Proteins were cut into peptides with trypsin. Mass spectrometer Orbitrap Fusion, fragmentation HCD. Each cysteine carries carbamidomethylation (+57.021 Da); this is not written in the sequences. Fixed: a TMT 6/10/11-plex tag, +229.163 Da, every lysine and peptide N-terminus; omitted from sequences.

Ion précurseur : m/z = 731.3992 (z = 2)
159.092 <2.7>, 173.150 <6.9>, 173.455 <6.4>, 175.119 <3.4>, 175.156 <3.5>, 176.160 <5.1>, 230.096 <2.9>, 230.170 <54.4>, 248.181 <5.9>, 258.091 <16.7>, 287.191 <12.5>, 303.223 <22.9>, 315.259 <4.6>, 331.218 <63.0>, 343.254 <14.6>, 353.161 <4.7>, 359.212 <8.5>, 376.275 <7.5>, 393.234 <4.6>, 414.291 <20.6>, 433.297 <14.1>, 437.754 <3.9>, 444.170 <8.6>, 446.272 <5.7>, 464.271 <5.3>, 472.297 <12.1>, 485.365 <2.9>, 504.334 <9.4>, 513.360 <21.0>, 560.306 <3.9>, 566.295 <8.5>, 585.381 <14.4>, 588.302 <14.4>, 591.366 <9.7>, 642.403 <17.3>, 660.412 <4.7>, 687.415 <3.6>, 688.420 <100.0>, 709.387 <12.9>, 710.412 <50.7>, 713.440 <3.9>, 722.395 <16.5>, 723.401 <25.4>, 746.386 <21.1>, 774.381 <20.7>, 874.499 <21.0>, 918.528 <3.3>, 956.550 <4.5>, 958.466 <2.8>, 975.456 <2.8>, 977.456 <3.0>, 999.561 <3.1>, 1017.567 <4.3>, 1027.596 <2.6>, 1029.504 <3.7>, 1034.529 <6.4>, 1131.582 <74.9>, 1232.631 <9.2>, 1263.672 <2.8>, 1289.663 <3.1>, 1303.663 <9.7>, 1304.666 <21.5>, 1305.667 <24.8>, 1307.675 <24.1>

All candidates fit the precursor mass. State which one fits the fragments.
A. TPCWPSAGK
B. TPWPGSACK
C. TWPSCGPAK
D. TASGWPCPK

The answer is A. Number of matched b and y ions: 15 for A, 5 for B, 4 for C and 4 for D.

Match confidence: 0.99
Peaks accounted for: 376.275 [y1], 433.297 [y2], 504.334 [y3], 591.366 [y4], 688.420 [y5], 874.499 [y6], 437.754 [y6^2], 1034.529 [y7], 1131.582 [y8], 566.295 [y8^2], 331.218 [b1], 588.302 [b3], 774.381 [b4], 958.466 [b6], 1029.504 [b7], 303.223 [a1], 560.306 [a3], 746.386 [a4], 722.395 [parent-H2O^2], 230.096 [internal PC-CO], 258.091 [internal PC], 444.170 [internal PCW], 159.092 [Imm-W], 230.170 [tag ion]